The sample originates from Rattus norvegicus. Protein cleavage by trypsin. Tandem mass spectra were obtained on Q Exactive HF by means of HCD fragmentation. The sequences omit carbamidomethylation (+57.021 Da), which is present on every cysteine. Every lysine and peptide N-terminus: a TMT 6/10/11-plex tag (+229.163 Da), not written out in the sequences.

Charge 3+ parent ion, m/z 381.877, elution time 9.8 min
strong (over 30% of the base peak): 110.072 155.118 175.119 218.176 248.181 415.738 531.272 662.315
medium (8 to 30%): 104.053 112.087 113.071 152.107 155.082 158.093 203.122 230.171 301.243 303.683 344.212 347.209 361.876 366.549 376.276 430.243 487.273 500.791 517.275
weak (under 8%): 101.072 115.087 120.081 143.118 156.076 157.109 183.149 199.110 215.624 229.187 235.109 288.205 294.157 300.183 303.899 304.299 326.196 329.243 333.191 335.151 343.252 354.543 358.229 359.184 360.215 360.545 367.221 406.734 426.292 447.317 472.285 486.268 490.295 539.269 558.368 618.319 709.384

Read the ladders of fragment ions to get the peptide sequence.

A neutral mass of 1142.609 Da follows from the precursor at m/z 381.877 with charge 3+.

y ladder from the C-terminus, baseline water + proton = 19.018:
y1 175.119: +156.101 = R
y3 333.191: +158.072 = a gap that fits A + S, or G + T (order open)
y4 430.243: +97.052 = P
y5 517.275: +87.032 = S
Subtracting the last y ion from MH+: 626.34 = residues not identified by this step

b ions read from the N-terminal end; the starting point is a proton (1.007):
b1 343.252: +342.245 = L/I with the terminal +229.16
b2 490.295: +147.043 = M(+15.99)

Joining the ladders at b 490.295 and y 517.275: 137.05 = H

Result: LM[+15.9949]HSP{158.072}R, incomplete where a mass is shown. L = Leu or Ile.

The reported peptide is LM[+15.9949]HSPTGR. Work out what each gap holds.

TG weighs 158.069, for the gap of 158.072.
Whole peptide: calculated 1142.607 Da, measured 1142.609.

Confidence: 0.99
Annotated peaks: 110.07: immonium H; 175.12: y1; 430.24: y4; 230.17: intact tag; 112.09: immonium R-17; 104.05: immonium M; 158.09: y1-17; 517.28: y5; 426.29: b2-64; 343.25: b1; 490.30: b2; 215.62: y4^2; 360.55: prec-64^3; 157.11: y1-18; 333.19: y3; 472.29: b2-18